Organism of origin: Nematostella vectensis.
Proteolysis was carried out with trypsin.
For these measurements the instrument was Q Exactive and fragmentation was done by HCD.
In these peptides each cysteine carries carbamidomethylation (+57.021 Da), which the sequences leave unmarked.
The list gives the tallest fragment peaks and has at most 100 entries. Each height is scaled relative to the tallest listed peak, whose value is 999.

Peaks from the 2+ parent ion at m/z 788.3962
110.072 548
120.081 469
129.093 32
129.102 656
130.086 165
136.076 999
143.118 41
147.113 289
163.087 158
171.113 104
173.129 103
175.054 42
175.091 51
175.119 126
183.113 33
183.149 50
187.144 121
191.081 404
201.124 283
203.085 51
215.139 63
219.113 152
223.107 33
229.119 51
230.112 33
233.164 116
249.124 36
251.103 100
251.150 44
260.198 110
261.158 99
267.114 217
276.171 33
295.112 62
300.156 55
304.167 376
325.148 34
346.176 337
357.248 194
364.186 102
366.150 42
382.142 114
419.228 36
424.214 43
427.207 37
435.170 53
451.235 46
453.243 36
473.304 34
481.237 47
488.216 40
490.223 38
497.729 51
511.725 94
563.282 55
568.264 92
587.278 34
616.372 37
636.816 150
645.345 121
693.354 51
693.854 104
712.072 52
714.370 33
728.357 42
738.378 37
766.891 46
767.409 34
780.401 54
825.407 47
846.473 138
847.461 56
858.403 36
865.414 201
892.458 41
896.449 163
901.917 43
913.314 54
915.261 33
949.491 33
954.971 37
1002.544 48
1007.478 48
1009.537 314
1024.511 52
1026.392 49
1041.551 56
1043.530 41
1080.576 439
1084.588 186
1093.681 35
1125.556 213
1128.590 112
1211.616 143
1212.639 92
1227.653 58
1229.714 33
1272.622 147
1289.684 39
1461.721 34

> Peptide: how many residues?
Residue count: 13.

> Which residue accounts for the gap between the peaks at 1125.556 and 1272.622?
Between the peaks lies a gap of 147.066, matching phenylalanine (F), for which the residue mass is 147.068.

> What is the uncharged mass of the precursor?
1574.778 Da, found by subtracting 1.00728 from the m/z and multiplying the difference by 2.

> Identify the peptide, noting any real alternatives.
[+43.0058]-FIFTQASDSFNKK
Reliability: 85%
Also possible: none close

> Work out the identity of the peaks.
{"y1-18": 129.102, "imm(F)": 120.081, "b1": 191.081, "b2": 304.167, "y1": 147.113, "y10": 1125.556, "y1-17": 130.086, "y8": 896.449, "a1": 163.087, "y11^2+": 636.816, "y11": 1272.622, "y10^2+": 563.282, "y9": 1024.511, "y12^2+": 693.354, "y9-17": 1007.478, "y7": 825.407, "b3": 451.235, "y6": 738.378, "a2": 276.171}

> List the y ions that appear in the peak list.
y1, y6, y7, y8, y9, y10, y11 and y12.

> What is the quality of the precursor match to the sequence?
Compared with the calculated m/z (788.3937), the error amounts to +3.1 ppm.

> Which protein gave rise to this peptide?
Cytosol aminopeptidase (NEMVEDRAFT_v1g247890, A7SX56), residues 57 to 69.

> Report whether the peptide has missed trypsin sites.
The count is 1, after K12.